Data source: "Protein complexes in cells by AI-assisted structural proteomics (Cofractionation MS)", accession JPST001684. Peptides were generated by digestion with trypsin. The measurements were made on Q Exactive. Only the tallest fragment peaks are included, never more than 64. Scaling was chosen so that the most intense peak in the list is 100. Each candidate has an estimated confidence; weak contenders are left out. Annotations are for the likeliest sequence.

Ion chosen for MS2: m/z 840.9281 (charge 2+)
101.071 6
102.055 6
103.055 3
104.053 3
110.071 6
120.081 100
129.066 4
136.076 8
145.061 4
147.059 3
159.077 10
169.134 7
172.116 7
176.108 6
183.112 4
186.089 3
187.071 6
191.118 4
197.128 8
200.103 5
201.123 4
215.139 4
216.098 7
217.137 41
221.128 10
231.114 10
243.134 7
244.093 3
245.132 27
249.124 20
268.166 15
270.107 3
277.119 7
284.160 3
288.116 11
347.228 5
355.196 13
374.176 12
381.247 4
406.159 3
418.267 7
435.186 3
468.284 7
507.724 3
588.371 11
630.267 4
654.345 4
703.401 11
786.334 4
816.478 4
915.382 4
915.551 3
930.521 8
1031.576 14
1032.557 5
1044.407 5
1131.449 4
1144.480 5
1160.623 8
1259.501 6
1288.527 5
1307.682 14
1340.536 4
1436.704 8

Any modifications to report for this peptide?
No reportable modification.

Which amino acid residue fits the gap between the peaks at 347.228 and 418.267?
The residue matching the gap of 71.039 is alanine (A), residue mass 71.037.

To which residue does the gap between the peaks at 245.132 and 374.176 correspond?
Gap: 129.044 | Match: glutamate (E) | Residue mass: 129.043

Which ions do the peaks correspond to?
ion	m/z
y3 +SIK	347.23
y4 +A	418.27
y6 +GL	588.37
y7 +D	703.40
y8 +I	816.48
y9 +N	930.52
y10 +T	1031.58
y11 +E	1160.62
y12 +F	1307.68
y12(2+)	654.35
y13 +E	1436.70
b2 +ML	245.13
b3 +E	374.18
a2	217.14
internal AS	159.08
internal SI-18	183.11
internal SI	201.12
internal LE-28	215.14
internal TN	216.10
internal LE	243.13
internal EF-28	249.12
internal EF	277.12
internal EFE	406.16
Imm-E	102.06
Imm-M	104.05
Imm-F	120.08

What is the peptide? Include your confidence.
MLEFETNIDGLASIK
Confidence: secure, 99%

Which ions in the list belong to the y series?
y3, y4, y6, y7, y8, y9, y10, y11, y12 and y13.